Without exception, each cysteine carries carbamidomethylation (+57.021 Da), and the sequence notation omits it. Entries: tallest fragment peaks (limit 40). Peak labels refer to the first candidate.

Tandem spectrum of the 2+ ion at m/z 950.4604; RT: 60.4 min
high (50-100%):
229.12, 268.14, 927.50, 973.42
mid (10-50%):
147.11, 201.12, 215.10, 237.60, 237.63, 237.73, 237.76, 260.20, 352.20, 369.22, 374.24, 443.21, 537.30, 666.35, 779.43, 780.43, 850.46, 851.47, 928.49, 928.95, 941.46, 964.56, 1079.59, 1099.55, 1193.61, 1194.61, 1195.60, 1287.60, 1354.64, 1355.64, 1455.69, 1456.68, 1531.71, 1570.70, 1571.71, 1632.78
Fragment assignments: 369.22 (y3+ +PPR); 927.50 (y9+); 1099.55 (y11+ +GD); 1632.78 (y16+); 268.14 (b2+ +(pyro)-QR); 973.42 (b9+); 1531.71 (b15+); 352.20 (y3-NH3+); 941.46 (parent-H2O++)
Assignment: (pyro)-QRPTFGMGDSLGGPFPPR
Match confidence: strong
Calculated monoisotopic mass: 1898.9098 Da | Cleavages seen: 4 of 17 | Organism: Psylliodes chrysocephalus

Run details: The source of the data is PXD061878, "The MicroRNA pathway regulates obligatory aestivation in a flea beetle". Taxonomy: Psylliodes chrysocephalus. Recorded for this sample: material: whole body, adult females (pool of 4). For digestion, trypsin was used. The fragmentation method was HCD, and the measurements were made on Q Exactive.